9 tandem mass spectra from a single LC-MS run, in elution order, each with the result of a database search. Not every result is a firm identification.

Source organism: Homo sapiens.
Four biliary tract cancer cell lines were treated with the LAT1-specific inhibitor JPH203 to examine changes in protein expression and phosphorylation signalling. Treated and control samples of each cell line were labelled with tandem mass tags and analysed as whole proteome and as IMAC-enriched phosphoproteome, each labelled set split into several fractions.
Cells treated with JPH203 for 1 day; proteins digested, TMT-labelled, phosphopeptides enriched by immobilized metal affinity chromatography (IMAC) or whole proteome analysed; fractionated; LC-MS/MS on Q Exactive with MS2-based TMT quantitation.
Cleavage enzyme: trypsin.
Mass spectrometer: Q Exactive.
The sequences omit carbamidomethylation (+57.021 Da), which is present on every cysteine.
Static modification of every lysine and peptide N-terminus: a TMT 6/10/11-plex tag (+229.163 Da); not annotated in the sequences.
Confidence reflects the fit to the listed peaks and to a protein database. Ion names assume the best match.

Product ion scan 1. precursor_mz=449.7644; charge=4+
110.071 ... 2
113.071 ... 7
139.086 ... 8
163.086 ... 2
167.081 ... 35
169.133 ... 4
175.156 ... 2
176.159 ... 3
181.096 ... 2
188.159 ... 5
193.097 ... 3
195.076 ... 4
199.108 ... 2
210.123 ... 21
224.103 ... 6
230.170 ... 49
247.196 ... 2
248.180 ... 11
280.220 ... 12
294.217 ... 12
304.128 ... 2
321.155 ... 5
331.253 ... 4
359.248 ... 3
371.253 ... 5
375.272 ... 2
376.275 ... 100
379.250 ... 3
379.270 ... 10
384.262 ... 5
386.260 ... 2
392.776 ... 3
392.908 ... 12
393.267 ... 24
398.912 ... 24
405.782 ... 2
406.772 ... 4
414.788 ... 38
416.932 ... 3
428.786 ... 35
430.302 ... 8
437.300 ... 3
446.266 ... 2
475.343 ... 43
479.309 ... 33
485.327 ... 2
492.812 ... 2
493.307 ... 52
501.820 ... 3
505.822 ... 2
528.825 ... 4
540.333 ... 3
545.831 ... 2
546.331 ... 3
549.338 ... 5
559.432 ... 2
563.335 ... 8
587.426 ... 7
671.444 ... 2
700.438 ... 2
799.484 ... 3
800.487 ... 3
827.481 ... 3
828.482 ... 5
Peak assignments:
| m/z | ion |
|---|---|
| 181.10 | int. PT-H2O |
| 199.11 | int. PT |
| 230.17 | intact tag |
| 294.22 | b1^2 |
| 359.25 | y1-NH3 |
| 376.28 | y1 |
| 384.26 | b3-H2O^2 |
| 393.27 | b3^2 |
| 428.79 | b4^2 |
| 475.34 | y2 |
| 493.31 | b5^2 |
| 528.83 | b6^2 |
| 559.43 | a1 |
| 563.34 | b7-H3PO4^2 |
| 587.43 | b1 |
Interpretation: KPTAEAS(+79.97)PVK selected as M+1
Probability: 99%

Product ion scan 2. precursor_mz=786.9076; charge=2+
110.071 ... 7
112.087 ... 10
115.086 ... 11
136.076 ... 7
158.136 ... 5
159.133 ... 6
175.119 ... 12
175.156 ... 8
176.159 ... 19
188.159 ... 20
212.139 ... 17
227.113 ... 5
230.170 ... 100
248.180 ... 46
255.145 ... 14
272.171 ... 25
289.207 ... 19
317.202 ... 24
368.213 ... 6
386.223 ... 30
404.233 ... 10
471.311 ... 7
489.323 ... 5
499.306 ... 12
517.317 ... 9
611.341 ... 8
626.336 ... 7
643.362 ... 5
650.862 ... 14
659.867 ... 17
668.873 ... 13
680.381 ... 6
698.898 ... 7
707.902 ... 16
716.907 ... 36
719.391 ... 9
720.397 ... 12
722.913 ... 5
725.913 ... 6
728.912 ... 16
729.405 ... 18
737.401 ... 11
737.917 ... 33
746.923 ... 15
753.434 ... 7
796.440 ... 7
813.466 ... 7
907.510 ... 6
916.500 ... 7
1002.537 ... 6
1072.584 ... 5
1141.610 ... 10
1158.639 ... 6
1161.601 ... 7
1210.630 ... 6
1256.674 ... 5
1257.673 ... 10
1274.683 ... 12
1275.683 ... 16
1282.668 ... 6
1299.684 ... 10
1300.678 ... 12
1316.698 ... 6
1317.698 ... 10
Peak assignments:
| m/z | ion |
|---|---|
| 112.09 | immonium R-NH3 |
| 136.08 | immonium Y |
| 175.12 | y1 |
| 230.17 | intact tag |
| 255.15 | y2-NH3 |
| 272.17 | y2 |
| 289.21 | a1 |
| 317.20 | b1 |
| 386.22 | b2-H2O |
| 404.23 | b2 |
| 489.32 | a3 |
| 499.31 | b3-H2O |
| 517.32 | b3 |
| 650.86 | b11-H3PO4^2 |
| 680.38 | b4 |
| 719.39 | b5-H2O |
| 737.40 | b5 |
| 737.92 | precursor-H3PO4^2 |
| 907.51 | b7 |
| 1158.64 | y11-H3PO4 |
Interpretation: SSLYGLGAS(+79.97)RPR
Probability: 55%
Next best: SS(+79.97)LYGLGASRPR, 45%
The fragments leave the site open.

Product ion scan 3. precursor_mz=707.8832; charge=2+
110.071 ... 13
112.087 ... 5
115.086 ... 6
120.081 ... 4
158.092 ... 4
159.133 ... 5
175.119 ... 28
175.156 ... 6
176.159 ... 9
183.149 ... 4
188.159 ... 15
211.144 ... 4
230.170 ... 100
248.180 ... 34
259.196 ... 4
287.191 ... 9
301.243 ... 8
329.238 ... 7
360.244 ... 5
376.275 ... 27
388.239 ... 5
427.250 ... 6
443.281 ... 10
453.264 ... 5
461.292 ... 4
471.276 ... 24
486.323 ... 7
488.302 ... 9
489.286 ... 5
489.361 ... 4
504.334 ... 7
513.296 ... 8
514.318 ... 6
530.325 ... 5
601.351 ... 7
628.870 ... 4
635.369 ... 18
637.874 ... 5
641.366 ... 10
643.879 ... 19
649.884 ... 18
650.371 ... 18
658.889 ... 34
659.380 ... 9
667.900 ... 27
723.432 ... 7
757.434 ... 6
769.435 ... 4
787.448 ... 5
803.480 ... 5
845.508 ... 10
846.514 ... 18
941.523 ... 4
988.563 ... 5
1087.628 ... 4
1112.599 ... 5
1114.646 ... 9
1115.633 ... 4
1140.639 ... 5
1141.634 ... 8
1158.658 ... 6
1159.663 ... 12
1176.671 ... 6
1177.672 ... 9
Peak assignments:
| m/z | ion |
|---|---|
| 230.17 | intact tag |
| 259.20 | a1 |
| 287.19 | b1 |
| 360.24 | a2 |
| 376.28 | y1 |
| 388.24 | b2 |
| 471.28 | b3-H3PO4 |
| 486.32 | y2-H2O |
| 504.33 | y2 |
| 635.37 | y3 |
| 845.51 | y5 |
| 846.51 | y5 M+1 |
Interpretation: GTT(+79.97)PLMQK selected as M+1
Probability: 85%

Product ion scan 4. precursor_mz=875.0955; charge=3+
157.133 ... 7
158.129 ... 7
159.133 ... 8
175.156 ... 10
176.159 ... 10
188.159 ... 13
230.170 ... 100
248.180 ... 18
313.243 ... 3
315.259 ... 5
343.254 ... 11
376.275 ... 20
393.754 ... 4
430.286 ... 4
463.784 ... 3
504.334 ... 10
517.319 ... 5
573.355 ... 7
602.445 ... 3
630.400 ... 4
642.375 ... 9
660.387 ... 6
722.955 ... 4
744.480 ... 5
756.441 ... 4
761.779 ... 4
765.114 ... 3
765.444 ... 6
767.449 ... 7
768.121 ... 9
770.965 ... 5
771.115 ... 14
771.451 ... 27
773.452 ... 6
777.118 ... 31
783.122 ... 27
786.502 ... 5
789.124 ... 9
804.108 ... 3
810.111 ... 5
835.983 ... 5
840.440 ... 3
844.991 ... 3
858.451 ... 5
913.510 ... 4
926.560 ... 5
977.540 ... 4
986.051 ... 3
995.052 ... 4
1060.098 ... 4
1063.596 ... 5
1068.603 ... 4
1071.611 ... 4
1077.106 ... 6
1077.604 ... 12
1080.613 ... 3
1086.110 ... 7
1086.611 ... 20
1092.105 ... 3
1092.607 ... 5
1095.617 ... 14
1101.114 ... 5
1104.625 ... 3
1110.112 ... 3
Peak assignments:
| m/z | ion |
|---|---|
| 230.17 | intact tag |
| 315.26 | a1 |
| 343.25 | b1 |
| 376.28 | y1 |
| 393.75 | b5^2 |
| 430.29 | b2 |
| 463.78 | b7-H3PO4^2 |
| 504.33 | y2 |
| 517.32 | b3 |
| 573.36 | y3-H3PO4 |
| 630.40 | b4 |
| 660.39 | y4-H3PO4 |
| 786.50 | b5 |
| 926.56 | b7-H3PO4 |
Interpretation: LSSLRAS(+79.97)TSKS(+79.97)ESS(+79.97)QK
Probability: 30%
Next best: LSSLRAS(+79.97)TS(+79.97)KSESS(+79.97)QK, 30%; LSSLRAS(+79.97)T(+79.97)SKSESS(+79.97)QK, 15%; LSSLRAS(+79.97)TSKS(+79.97)ES(+79.97)SQK, 5%
The fragments leave the site open.

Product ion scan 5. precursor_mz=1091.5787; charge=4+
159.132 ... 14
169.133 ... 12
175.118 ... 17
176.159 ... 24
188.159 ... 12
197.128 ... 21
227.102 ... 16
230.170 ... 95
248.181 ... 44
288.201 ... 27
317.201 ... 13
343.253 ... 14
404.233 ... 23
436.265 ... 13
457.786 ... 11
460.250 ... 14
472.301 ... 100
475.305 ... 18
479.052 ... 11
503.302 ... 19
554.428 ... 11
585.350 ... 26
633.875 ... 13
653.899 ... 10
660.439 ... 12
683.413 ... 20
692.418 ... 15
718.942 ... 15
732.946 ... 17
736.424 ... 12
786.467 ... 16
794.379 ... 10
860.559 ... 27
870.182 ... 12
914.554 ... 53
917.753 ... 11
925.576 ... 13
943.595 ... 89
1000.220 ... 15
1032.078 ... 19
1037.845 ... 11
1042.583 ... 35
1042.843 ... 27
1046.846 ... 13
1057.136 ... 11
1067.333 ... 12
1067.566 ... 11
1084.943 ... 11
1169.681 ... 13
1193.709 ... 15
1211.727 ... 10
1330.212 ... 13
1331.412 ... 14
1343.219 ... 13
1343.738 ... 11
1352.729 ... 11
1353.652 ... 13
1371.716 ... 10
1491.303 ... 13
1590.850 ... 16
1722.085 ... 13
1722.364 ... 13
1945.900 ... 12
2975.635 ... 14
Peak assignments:
| m/z | ion |
|---|---|
| 169.13 | int. PV-CO |
| 175.12 | y1 |
| 197.13 | int. PV |
| 227.10 | int. PE |
| 230.17 | intact tag |
| 317.20 | b1 |
| 404.23 | b2 |
| 457.79 | y6^2 |
| 460.25 | y4 |
| 472.30 | b5-H3PO4^2 |
| 475.31 | a3 |
| 503.30 | b3 |
| 585.35 | b7-H3PO4^2 |
| 633.88 | b8-H3PO4^2 |
| 683.41 | b9-H3PO4^2 |
| 732.95 | b10-H3PO4^2 |
| 860.56 | b4 |
| 914.55 | y6 |
| 943.60 | b5-H3PO4 |
| 1169.68 | b7-H3PO4 |
| 1193.71 | y9-H2O |
| 1211.73 | y9 |
Interpretation: SSVKT(+79.97)PEPVVPTAPELRPS(+79.97)TSTDRPVTPKPTSR selected as M+1
Probability: 20%
Next best: SSVKT(+79.97)PEPVVPTAPELRPSTS(+79.97)TDRPVTPKPTSR selected as M+1, 15%; SSVKT(+79.97)PEPVVPTAPELRPSTSTDRPVT(+79.97)PKPTSR selected as M+1, 15%; SSVKT(+79.97)PEPVVPT(+79.97)APELRPSTSTDRPVTPKPTSR selected as M+1, 10%
The fragments leave the site open.

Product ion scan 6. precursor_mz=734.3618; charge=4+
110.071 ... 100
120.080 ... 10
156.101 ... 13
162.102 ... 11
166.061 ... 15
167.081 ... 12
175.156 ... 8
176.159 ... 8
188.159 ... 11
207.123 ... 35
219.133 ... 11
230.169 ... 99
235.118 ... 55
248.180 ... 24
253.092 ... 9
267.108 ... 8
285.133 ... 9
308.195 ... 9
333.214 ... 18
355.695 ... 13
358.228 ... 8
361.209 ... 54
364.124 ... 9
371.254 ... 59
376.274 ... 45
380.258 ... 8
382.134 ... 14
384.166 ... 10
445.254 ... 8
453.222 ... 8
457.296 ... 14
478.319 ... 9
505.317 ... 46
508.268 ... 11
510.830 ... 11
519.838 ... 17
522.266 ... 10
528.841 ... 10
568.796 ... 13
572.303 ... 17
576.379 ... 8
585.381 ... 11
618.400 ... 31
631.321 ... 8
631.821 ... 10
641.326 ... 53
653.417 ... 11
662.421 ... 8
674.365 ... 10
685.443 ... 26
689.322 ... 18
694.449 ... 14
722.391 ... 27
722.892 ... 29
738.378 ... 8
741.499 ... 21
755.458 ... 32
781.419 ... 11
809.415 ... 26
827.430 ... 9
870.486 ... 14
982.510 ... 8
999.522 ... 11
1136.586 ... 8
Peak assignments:
| m/z | ion |
|---|---|
| 110.07 | immonium H |
| 120.08 | immonium F |
| 207.12 | int. PH-CO |
| 230.17 | intact tag |
| 235.12 | int. PH |
| 253.09 | int. DH |
| 267.11 | int. HE |
| 285.13 | int. HF |
| 308.20 | int. PPI |
| 333.21 | a1 |
| 361.21 | b1 |
| 364.12 | int. HED-H2O |
| 376.27 | y1 |
| 382.13 | int. HED |
| 445.25 | int. PPIH |
| 453.22 | int. APHF |
| 505.32 | y2 |
| 522.27 | b8-H3PO4^2 |
| 568.80 | y7^2 |
| 572.30 | b3 |
| 618.40 | y3 |
| 631.32 | b10-H3PO4^2 |
| 631.82 | b10-H3PO4^2 M+1 |
| 641.33 | b4-H3PO4 |
| 689.32 | int. PPIHED |
| 722.39 | y10^2 |
| 722.89 | y10^2 M+1 |
| 738.38 | b5-H3PO4 |
| 755.46 | y4 |
| 809.42 | b6-H3PO4 |
| 870.49 | y5 |
| 999.52 | y6 |
| 1136.59 | y7 |
Interpretation: MPNS(+79.97)PAPHFAMPPIHEDHLEK selected as M+1
Probability: 99%

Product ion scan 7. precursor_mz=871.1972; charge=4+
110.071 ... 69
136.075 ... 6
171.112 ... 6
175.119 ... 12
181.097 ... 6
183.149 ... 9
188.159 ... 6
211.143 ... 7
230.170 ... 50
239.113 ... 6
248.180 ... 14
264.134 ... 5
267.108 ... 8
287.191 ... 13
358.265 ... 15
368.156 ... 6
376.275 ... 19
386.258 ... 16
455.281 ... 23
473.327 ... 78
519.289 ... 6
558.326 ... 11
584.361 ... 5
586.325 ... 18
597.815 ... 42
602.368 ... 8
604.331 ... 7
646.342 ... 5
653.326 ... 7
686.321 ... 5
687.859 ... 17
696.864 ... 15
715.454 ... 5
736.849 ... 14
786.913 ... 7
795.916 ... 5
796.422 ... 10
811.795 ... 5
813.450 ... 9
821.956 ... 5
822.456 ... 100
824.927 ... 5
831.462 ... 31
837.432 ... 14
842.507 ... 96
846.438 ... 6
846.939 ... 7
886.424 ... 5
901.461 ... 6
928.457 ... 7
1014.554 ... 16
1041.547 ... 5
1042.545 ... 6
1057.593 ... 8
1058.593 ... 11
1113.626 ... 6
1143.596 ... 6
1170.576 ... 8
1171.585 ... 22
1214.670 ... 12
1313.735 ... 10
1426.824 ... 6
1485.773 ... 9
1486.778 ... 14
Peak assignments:
| m/z | ion |
|---|---|
| 110.07 | immonium H |
| 175.12 | y1 |
| 230.17 | intact tag |
| 287.19 | b1 |
| 368.16 | int. THE |
| 519.29 | y5 |
| 597.82 | b10-H3PO4^2 |
| 646.34 | b11-H3PO4^2 |
| 686.32 | b11-H2O^2 |
| 696.86 | b12-H3PO4^2 |
| 736.85 | b12-H2O^2 |
| 795.92 | b14-H3PO4^2 |
| 796.42 | b5-NH3 |
| 813.45 | b5 |
| 842.51 | y8 |
| 846.44 | b15-H3PO4^2 |
| 846.94 | b15-H3PO4^2 M+1 |
| 886.42 | b15-H2O^2 |
| 1014.55 | y10 |
| 1113.63 | y11 |
| 1170.58 | y22-NH3^2 |
| 1214.67 | y12 |
| 1313.74 | y13 |
| 1426.82 | y14 |
Interpretation: GCRPLPSAGS(+79.97)PTPTTHEIVTVGDPLLSSGLR
Probability: 80%
Next best: GCRPLPS(+79.97)AGSPTPTTHEIVTVGDPLLSSGLR, 20%
The fragments leave the site open.

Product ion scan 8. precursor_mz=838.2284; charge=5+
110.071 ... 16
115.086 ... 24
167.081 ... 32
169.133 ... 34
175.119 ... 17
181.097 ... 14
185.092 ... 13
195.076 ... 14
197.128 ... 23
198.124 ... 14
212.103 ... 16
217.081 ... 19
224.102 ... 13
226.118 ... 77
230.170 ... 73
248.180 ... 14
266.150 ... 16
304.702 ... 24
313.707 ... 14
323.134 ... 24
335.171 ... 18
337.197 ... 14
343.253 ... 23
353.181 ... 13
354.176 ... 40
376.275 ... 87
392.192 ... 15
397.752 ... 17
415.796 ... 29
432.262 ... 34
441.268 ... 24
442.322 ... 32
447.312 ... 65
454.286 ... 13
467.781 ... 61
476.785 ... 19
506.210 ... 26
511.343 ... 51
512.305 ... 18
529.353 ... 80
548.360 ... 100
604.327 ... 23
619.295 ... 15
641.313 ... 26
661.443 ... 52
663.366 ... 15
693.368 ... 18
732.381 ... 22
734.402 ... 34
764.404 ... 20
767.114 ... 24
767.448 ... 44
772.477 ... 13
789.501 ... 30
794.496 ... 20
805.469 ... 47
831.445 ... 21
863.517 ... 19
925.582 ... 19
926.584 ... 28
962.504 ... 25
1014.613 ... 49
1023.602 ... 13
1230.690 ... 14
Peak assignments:
| m/z | ion |
|---|---|
| 230.17 | intact tag |
| 266.15 | int. PPA |
| 343.25 | b1 |
| 353.18 | int. SPPA |
| 354.18 | int. PQQ |
| 376.28 | y1 |
| 442.32 | b2 |
| 447.31 | y2 |
| 511.34 | b3-H2O |
| 529.35 | b3 |
| 548.36 | y3 |
| 641.31 | int. PVSELD |
| 661.44 | y4 |
| 772.48 | y5-NH3 |
| 789.50 | y5 |
| 794.50 | b6 |
| 863.52 | b7-H2O |
| 1014.61 | y7 |
| 1023.60 | b9 |
| 1230.69 | y9 |
Interpretation: LVSPPASAAASS(+79.97)PSSSPSPQPVSELDLSSEPQQLTAK selected as M+1
Probability: 30%
Next best: LVSPPASAAASSPSSS(+79.97)PSPQPVSELDLSSEPQQLTAK selected as M+1, 15%; LVSPPASAAASSPSSSPS(+79.97)PQPVSELDLSSEPQQLTAK selected as M+1, 15%; LVSPPASAAAS(+79.97)SPSSSPSPQPVSELDLSSEPQQLTAK selected as M+1, 10%
The fragments leave the site open.

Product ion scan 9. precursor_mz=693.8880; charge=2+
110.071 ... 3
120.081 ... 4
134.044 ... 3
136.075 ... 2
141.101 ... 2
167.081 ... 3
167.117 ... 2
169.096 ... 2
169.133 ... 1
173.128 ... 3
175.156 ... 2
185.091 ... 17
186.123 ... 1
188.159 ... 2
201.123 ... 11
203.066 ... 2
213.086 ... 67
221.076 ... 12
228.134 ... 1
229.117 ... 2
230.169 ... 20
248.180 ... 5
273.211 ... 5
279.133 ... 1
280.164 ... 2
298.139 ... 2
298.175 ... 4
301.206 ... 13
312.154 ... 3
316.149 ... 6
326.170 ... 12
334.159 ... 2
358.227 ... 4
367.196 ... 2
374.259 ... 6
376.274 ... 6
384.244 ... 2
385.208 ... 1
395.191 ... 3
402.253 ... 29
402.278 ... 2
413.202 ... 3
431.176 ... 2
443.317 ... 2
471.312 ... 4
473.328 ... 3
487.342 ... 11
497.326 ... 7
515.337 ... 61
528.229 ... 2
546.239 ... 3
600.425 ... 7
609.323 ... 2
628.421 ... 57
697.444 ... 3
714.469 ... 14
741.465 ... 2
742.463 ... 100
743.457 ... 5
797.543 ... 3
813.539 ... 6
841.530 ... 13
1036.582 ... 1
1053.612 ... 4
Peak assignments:
| m/z | ion |
|---|---|
| 134.04 | y1 |
| 173.13 | int. LS-CO |
| 185.09 | int. PD-CO |
| 201.12 | int. LS |
| 203.07 | y2-H2O |
| 213.09 | int. PD |
| 221.08 | y2 |
| 228.13 | int. LN |
| 229.12 | int. DL |
| 230.17 | intact tag |
| 273.21 | a1 |
| 301.21 | b1 |
| 312.15 | int. VPD |
| 316.15 | y3-H2O |
| 326.17 | int. PDL |
| 334.16 | y3 |
| 374.26 | a2 |
| 384.24 | b2-H2O |
| 402.25 | b2 |
| 413.20 | int. PDLS |
| 431.18 | y4-H2O |
| 487.34 | a3 |
| 497.33 | b3-H2O |
| 515.34 | b3 |
| 528.23 | y5-H2O |
| 546.24 | y5 |
| 600.43 | a4 |
| 628.42 | b4 |
| 714.47 | a5 |
| 742.46 | b5 |
| 813.54 | a6 |
| 841.53 | b6 |
| 1036.58 | b8-NH3 |
| 1053.61 | b8 |
Interpretation: ATLLNVPDLSD
Probability: 99%